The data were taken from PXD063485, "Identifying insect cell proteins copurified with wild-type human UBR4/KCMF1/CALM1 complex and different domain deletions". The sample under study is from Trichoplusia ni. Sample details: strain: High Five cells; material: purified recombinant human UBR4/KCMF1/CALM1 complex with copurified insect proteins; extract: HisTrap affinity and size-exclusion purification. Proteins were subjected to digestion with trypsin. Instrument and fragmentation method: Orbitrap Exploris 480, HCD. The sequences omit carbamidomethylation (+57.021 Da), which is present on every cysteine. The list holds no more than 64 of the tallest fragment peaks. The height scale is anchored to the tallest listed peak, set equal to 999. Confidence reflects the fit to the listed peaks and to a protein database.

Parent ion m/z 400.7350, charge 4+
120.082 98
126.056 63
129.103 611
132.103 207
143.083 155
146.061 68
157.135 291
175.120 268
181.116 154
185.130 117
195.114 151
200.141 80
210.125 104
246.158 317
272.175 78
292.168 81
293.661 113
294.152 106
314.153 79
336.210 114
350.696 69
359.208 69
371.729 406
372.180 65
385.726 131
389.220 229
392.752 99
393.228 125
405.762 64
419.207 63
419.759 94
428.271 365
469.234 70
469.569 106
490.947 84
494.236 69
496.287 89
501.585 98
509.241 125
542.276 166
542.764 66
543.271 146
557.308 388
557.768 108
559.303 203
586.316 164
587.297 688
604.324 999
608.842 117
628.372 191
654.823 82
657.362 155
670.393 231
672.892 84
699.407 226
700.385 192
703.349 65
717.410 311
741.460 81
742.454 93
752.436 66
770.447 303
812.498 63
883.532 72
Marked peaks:
  175.120 y1
  246.158 y2
  393.228 y3
  604.324 y5
  717.410 y6
  359.208 y6++
  608.842 y10++
  672.892 y11++
  496.287 y13+++
  185.130 b2
  770.447 b7
  385.726 b7++
  883.532 b8
  586.316 y5-H2O
  587.297 y5-NH3
  293.661 y5-H2O++
  294.152 y5-NH3++
  700.385 y6-NH3
  350.696 y6-NH3++
  752.436 b7-H2O
  157.135 a2
  742.454 a7
  143.083 internal AA
  200.141 internal AK
  372.180 internal EEL
  120.082 imm. F
Suggested sequence: IAAKKEELLQT[Dehydrated]FAR
Confidence: 90%
Formula: C73H122N20O20; Calculated mass: 1598.9144 Da; Explained intensity: 47%; Bonds covered: 10 of 13; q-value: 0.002; Protein match: Ribosomal protein L19 (LOC113496638, A0A7E5VTX2); Location: 177-190; Residues the ladder does not order: K5-E7, Q10-T11